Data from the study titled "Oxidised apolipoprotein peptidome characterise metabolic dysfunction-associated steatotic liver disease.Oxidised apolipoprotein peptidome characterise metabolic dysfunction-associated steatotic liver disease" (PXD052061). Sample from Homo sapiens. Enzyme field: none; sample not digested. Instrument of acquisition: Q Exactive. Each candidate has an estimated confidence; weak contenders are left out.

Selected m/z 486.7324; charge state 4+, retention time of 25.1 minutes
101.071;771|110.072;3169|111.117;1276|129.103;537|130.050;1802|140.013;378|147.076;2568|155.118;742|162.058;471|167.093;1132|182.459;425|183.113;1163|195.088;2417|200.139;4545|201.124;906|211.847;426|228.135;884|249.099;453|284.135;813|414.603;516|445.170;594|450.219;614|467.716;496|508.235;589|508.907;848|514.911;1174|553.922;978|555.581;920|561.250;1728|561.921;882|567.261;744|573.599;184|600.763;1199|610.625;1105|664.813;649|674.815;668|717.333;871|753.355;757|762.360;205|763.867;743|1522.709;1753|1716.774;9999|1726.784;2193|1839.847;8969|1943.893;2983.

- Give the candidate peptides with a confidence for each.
  NLGHGHKHERDQGHGHQ 99%

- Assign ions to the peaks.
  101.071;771 immonium Q|110.072;3169 immonium H|111.117;1276 unassigned|129.103;537 unassigned|130.050;1802 y1-NH3|140.013;378 unassigned|147.076;2568 y1|155.118;742 unassigned|162.058;471 unassigned|167.093;1132 int(GH-CO)|182.459;425 unassigned|183.113;1163 unassigned|195.088;2417 int(GH)|200.139;4545 a2|201.124;906 unassigned|211.847;426 unassigned|228.135;884 b2|249.099;453 unassigned|284.135;813 y2|414.603;516 unassigned|445.170;594 unassigned|450.219;614 unassigned|467.716;496 y8^2|508.235;589 y13^3|508.907;848 unassigned|514.911;1174 unassigned|553.922;978 y14^3|555.581;920 unassigned|561.250;1728 unassigned|561.921;882 unassigned|567.261;744 unassigned|573.599;184 unassigned|600.763;1199 y10^2|610.625;1105 y16^3|664.813;649 y11^2|674.815;668 unassigned|717.333;871 unassigned|753.355;757 unassigned|762.360;205 unassigned|763.867;743 unassigned|1522.709;1753 y13|1716.774;9999 y15|1726.784;2193 unassigned|1839.847;8969 unassigned|1943.893;2983 p.